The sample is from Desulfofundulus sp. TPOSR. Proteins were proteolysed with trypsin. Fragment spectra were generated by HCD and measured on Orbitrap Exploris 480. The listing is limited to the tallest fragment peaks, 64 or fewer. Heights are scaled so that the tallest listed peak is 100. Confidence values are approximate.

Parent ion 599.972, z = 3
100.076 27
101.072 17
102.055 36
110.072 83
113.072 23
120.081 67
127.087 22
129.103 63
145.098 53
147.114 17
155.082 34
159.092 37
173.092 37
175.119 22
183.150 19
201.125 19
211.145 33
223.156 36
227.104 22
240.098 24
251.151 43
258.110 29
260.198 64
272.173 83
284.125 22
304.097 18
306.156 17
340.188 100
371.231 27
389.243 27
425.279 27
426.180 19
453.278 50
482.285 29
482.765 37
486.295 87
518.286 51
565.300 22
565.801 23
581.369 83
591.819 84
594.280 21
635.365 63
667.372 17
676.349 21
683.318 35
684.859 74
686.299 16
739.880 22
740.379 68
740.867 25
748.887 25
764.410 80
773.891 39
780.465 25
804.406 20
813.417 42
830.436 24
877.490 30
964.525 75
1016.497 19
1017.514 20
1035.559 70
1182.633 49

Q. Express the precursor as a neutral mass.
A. 1796.894 Da, where the mass equals 3 times (m/z − 1.00728).

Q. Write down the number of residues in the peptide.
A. 15 amino acid residues.

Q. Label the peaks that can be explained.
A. y1 +K 147.114 | y5 635.365 | y6 +E 764.410 | y7 +I 877.490 | y8 +S 964.525 | y8^2 482.765 | y9 +A 1035.559 | y9^2 518.286 | y10 +F 1182.633 | y10^2 591.819 | y11^2 +W 684.859 | y12^2 +Q 748.887 | y13^2 +E 813.417 | b2 +AT 173.092 | y1-H2O 129.103 | y11-NH3^2 676.349 | y12-H2O^2 739.880 | y12-NH3^2 740.379 | y13-H2O^2 804.406 | b2-H2O 155.082 | b3-H2O 284.125 | b9-H2O 1016.497 | a2 145.098 | internal-SI 201.125 | internal-EQ-H2O 240.098 | internal-EQ 258.110 | immonium Q 101.072 | immonium E 102.055 | immonium F 120.081 | immonium W 159.092

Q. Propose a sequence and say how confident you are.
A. ATEQWFASIEGFRQK (99%)

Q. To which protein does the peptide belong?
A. Isoleucine--tRNA ligase (ileS, A0A1M6CHS0, Desulfofundulus thermosubterraneus), residues 407 to 421.